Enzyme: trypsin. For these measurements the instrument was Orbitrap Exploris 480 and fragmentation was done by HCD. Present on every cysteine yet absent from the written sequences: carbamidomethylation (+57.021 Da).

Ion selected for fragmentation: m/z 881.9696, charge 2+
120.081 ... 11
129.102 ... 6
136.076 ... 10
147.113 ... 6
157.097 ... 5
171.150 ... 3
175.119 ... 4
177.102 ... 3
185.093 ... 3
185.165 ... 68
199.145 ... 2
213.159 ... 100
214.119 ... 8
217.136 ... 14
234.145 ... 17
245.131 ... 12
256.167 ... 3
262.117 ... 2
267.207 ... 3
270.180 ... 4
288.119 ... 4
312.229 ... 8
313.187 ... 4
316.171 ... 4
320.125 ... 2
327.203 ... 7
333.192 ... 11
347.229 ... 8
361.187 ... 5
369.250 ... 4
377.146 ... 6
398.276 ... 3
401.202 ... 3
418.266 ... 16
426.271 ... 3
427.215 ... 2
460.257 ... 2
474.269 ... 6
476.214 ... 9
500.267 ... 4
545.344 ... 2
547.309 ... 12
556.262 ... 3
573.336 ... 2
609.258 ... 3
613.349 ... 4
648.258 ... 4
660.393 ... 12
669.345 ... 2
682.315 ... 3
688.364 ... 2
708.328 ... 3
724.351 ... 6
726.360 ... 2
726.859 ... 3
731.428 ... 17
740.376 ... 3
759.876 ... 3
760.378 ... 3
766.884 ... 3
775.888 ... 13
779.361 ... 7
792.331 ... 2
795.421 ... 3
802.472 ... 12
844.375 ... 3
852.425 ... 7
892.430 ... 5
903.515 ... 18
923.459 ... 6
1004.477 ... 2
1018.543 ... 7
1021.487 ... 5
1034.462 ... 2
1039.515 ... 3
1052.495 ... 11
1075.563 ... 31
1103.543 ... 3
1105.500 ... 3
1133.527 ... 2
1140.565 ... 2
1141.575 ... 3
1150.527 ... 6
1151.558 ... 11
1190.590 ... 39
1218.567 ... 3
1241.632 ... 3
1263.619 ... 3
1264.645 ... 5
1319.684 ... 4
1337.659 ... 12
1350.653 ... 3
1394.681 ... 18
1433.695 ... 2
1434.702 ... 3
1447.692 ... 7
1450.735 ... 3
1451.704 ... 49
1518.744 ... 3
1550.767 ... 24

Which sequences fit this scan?
IVVGGFDGDTAALEALSK, 99%

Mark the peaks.
213.159 is b(2), 185.165 is a(2), 1451.704 is y(15), 1190.590 is y(12), 1075.563 is y(11), 1550.767 is y(16), 903.515 is y(9), 1394.681 is y(14), 234.145 is y(2), 731.428 is y(7), 418.266 is y(4), 775.888 is y(16)^2, 1337.659 is y(13), 660.393 is y(6), 547.309 is y(5), 802.472 is y(8), 120.081 is immonium F, 214.119 is internal VGG, 312.229 is b(3), 347.229 is y(3), 1018.543 is y(10), 377.146 is internal GGFD, 147.113 is y(1), 129.102 is y(1)-18, 157.097 is internal VG, 361.187 is internal VGGF, 288.119 is internal DTA, 313.187 is internal VVGG, 369.250 is b(4), 766.884 is y(16)-18^2, 426.271 is b(5), 1103.543 is b(12), 1434.702 is y(15)-18 M+1, 398.276 is a(5), 726.859 is y(15)^2 M+1, 171.150 is internal VV-28, 401.202 is internal EALS, 256.167 is internal VVG, 688.364 is b(7), 545.344 is a(6), 262.117 is internal GGF, 726.360 is y(15)^2, 320.125 is internal GFD, 1433.695 is y(15)-18, 199.145 is internal VV, 573.336 is b(6)
Probably co-isolated: LVTDALVEAGLSYEGAR [z=2] - 175.119 is y(1), 682.315 is y(6), 852.425 is y(8), 923.459 is y(9), 1052.495 is y(10)